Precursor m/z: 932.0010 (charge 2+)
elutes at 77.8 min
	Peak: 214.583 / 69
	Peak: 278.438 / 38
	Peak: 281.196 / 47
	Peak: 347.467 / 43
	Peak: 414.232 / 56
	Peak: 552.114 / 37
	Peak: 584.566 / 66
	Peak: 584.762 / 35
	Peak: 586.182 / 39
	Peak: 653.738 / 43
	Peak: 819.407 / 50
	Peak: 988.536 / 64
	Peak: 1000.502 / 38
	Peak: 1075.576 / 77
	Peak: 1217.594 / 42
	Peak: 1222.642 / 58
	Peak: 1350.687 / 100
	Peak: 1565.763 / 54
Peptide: GKLDVQFSGLTK[+72.0211]GDAVR
ID confidence: 0.35
Annotated peaks: y9 = 988.54 | y10 +S = 1075.58 | y11 +F = 1222.64 | y12 +Q = 1350.69 | b4 = 414.23 | b3-H2O = 281.20

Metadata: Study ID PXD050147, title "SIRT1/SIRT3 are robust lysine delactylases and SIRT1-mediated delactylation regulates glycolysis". This one is from Homo sapiens. HepG2 cell lysates were digested in solution with trypsin. Peptides were enriched with pan anti-Kla or pan anti-Kac antibody beads in NETN buffer, eluted with 0.1% TFA, and analysed label-free on a Q Exactive HF. Protease used: trypsin. Acquired on Q Exactive HF with HCD.